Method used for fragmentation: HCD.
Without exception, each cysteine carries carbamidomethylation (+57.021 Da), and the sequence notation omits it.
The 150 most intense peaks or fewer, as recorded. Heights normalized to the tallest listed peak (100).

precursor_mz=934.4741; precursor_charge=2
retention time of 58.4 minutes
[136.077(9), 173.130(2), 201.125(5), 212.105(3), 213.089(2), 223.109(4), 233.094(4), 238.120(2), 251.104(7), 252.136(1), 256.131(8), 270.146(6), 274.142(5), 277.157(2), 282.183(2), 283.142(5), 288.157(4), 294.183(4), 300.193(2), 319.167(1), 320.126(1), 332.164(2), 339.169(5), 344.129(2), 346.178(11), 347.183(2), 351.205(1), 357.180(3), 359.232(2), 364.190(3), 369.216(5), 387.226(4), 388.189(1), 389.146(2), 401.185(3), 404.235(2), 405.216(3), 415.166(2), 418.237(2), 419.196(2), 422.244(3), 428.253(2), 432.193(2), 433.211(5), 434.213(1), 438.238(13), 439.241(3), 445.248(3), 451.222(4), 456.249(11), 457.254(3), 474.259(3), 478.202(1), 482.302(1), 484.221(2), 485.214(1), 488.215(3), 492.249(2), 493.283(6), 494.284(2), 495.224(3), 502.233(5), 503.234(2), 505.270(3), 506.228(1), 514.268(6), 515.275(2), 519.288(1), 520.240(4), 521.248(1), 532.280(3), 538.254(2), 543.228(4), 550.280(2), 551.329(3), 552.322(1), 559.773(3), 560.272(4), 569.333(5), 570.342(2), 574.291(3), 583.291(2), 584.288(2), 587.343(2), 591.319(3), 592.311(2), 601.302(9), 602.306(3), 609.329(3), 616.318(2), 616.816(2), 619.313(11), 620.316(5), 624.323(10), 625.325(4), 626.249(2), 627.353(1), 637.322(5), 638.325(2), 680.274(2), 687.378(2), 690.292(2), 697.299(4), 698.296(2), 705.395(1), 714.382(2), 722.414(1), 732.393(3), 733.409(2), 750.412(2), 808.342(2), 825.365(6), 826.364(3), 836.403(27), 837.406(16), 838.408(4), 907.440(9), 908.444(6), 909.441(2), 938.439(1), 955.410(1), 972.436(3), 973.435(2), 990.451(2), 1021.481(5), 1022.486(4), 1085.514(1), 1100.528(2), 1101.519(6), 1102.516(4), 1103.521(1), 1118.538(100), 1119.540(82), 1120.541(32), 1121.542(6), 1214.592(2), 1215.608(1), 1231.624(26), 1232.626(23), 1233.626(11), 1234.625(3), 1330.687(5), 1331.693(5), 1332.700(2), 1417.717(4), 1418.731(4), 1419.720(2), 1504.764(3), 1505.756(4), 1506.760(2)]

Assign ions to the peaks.
136.08: imm. Y; 173.13: internal-SL-CO; 201.13: internal-SL; 212.11: internal-PN; 213.09: internal-PD; 223.11: a2; 233.09: b2-H2O; 251.10: b2; 256.13: internal-SSV-H2O; 270.15: internal-SLS-H2O; 274.14: internal-SSV; 277.16: y2-NH3; 282.18: internal-SVL-H2O; 283.14: internal-PNA; 288.16: internal-SLS; 294.18: y2; 300.19: internal-SVL; 344.13: internal-PDM; 346.18: b3-H2O; 347.18: b3-H2O iso1; 364.19: b3; 387.23: internal-LSSV; 404.24: y3-H2O; 405.22: y3-NH3; 415.17: internal-APDM; 422.24: y3; 433.21: b4-H2O; 434.21: b4-H2O iso1; 451.22: b4; 493.28: y4; 494.28: y4 iso1; 495.22: internal-PNAPD; 520.24: b5-H2O; 521.25: b5-H2O iso1; 538.25: b5; 543.23: internal-PDMAQ; 559.77: y10++; 560.27: y10++ iso1; 609.33: a6; 616.32: y11++; 616.82: y11++ iso1; 619.31: b6-H2O; 620.32: b6-H2O iso1; 624.32: y5; 625.33: y5 iso1; 637.32: b6; 638.33: b6 iso1; 690.29: internal-PDMAQF; 722.41: a7; 732.39: b7-H2O; 750.41: b7; 836.40: y7; 837.41: y7 iso1; 838.41: y7 iso2; 907.44: y8; 908.44: y8 iso1; 909.44: y8 iso2; 1021.48: y9; 1022.49: y9 iso1; 1100.53: y10-H2O; 1101.52: y10-NH3; 1102.52: y10-NH3 iso1; 1103.52: y10-NH3 iso2; 1118.54: y10; 1119.54: y10 iso1; 1120.54: y10 iso2; 1121.54: y10 iso3; 1214.59: y11-NH3; 1231.62: y11; 1232.63: y11 iso1; 1233.63: y11 iso2; 1234.63: y11 iso3; 1330.69: y12; 1331.69: y12 iso1; 1332.70: y12 iso2; 1417.72: y13; 1418.73: y13 iso1; 1504.76: y14; 1505.76: y14 iso1; 1506.76: y14 iso2

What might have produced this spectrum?
YSLSSVLPNAPDMAQFK (confidence 99%)

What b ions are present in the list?
b2, b3, b4, b5, b6 and b7.

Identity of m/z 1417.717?
The peak at m/z 1417.717 is assigned to y13, which represents the last 13 residues (SVLPNAPDMAQFK), charge 1+.

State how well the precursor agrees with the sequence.
Calculated m/z: 934.4666; error: +8.1 ppm.